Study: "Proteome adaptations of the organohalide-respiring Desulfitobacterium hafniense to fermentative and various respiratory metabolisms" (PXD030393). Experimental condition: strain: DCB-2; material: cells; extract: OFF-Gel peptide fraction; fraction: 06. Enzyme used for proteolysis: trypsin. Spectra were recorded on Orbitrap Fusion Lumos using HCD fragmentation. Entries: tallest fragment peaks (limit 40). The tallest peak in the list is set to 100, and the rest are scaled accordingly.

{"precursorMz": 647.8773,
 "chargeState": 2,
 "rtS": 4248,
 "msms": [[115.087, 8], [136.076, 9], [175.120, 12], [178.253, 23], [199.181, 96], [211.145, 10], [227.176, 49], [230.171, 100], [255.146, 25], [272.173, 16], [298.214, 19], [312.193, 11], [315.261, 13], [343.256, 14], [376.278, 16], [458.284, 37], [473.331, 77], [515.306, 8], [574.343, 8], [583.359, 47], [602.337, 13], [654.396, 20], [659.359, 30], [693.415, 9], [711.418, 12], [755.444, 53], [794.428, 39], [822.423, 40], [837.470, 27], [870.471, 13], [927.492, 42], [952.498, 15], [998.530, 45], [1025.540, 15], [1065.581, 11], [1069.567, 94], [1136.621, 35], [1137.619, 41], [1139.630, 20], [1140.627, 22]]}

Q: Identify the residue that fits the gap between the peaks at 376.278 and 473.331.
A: The peaks are 97.053 apart, matching proline (P) with residue mass 97.053.

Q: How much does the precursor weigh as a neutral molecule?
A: 1293.740 Da, calculated as (m/z − 1.00728) × 2.

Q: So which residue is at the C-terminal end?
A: Lysine, K.

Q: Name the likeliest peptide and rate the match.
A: (+229.16)-LDGSGYPK(+229.16), 99%

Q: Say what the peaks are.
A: 136.076 -> imm Y, 230.171 -> whole tag, 315.261 -> a(1), 343.256 -> b(1), 376.278 -> y(1), 458.284 -> b(2), 473.331 -> y(2), 515.306 -> b(3), 574.343 -> a(4), 602.337 -> b(4), 659.359 -> b(5), 693.415 -> y(4), 794.428 -> a(6), 822.423 -> b(6), 837.470 -> y(6), 952.498 -> y(7)

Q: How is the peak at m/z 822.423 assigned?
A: Ion b(6) is the peak at m/z 822.423: the first 6 residues (LDGSGY), charge 1+.

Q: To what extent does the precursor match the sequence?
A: The expected m/z is 647.8740, making the error +5.1 ppm.